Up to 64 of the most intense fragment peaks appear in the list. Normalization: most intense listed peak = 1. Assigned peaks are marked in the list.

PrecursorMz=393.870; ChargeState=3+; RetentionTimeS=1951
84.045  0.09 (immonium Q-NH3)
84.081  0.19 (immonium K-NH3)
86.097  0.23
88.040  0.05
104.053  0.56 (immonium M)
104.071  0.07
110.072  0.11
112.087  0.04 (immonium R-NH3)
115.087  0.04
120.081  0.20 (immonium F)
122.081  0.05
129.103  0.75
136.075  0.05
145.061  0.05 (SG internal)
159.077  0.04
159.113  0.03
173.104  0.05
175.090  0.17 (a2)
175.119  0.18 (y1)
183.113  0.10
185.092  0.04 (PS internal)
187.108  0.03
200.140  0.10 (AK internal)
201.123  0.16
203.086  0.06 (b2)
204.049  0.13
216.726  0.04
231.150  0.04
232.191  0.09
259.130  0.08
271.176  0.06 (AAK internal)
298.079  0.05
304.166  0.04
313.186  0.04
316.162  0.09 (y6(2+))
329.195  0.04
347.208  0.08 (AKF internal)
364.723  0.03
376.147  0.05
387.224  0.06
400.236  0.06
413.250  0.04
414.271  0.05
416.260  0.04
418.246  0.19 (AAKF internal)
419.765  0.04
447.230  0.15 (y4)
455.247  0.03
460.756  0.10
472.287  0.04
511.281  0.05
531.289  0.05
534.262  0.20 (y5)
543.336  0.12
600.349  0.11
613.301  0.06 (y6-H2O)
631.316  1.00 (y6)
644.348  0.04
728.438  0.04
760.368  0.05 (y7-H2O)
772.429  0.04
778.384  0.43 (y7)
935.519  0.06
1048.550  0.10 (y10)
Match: MAAKFPSGSQR
Probability: 0.99
Close rivals: -
PTMs: none | Molecular formula: C50H82N16O15S | Share of listed intensity explained: 55% | Cleavages seen: 7 of 10 | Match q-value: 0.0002 | Protein match: Splicing regulator SDE2 (SDE2, Q6IQ49) | Protein positions: 258-268 | Taxon: Homo sapiens

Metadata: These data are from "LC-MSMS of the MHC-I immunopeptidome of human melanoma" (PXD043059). Sample species: Homo sapiens. No protease step here; the peptides were measured undigested. MS/MS acquired on orbitrap.